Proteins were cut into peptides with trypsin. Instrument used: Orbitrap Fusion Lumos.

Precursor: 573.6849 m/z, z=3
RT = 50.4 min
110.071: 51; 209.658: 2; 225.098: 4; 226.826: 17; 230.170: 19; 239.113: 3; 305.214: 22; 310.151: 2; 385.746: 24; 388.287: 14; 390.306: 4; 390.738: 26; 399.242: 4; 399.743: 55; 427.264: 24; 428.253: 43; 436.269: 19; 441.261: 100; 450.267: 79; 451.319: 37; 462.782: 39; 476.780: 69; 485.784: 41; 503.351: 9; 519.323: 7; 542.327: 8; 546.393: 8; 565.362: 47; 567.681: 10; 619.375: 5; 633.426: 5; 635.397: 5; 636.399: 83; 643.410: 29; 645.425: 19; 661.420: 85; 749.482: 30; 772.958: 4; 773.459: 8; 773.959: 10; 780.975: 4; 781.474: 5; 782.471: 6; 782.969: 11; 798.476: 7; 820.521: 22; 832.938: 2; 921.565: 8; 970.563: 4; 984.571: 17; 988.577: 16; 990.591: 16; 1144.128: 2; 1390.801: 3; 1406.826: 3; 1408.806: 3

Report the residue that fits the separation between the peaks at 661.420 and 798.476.
The interval measures 137.056 and matches histidine (H), residue mass 137.059.

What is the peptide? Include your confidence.
1. (tmtpro)-LGVSHTAIANK(tmtpro)	99%

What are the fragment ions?
y_1 = 451.32, y_2 = 565.36, y_3 = 636.40, y_4 = 749.48, y_5 = 820.52, y_6 = 921.57, b_4 = 661.42, b_5 = 798.48, b_5(2+) = 399.74, b_6(2+) = 450.27, b_7 = 970.56, b_7(2+) = 485.78, b_8(2+) = 542.33, y_3-NH3 = 619.38, b_4-H2O = 643.41, b_5-H2O(2+) = 390.74, b_6-H2O(2+) = 441.26, b_7-H2O(2+) = 476.78, a_1 = 390.31, a_3 = 546.39, a_4 = 633.43, p-H2O(3+) = 567.68, internal-SH = 225.10, internal-HT = 239.11, internal-HTA = 310.15, immonium H = 110.07, intact tag = 305.21

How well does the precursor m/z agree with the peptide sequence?
Calculated m/z: 573.6851; error: -0.4 ppm.

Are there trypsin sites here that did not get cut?
No missed cleavages.